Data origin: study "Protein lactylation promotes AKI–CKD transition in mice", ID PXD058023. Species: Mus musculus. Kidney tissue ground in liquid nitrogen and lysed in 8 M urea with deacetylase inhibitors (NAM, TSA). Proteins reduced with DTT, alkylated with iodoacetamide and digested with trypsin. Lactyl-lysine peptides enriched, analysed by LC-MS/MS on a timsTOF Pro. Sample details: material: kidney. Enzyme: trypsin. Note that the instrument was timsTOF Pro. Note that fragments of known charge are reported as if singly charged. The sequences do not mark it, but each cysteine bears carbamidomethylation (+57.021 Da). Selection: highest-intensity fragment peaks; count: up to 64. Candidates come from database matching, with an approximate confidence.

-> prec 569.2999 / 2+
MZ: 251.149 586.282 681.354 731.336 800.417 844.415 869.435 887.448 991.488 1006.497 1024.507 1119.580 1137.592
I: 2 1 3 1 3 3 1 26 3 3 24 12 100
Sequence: IHSK[hydroxyisobutyryl]EYFK (fairly confident, 90%)
Mods: hydroxyisobutyrylation on K4
Formula: C54H80N12O15
Calculated mass: 1136.5866 Da
Matched intensity: 93%
Bond coverage: 7 of 7
Protein: Xaa-Pro dipeptidase (Pepd, Q11136)
Protein's organism: Mus musculus
Residues whose order the peaks leave open: none
Assignments:
b2 251.149
y4 586.282
b5 681.354
y5 800.417
b6 844.415
y6-H2O 869.435
y6 887.448
b7 991.488
y7-H2O 1006.497
y7 1024.507
prec 1137.592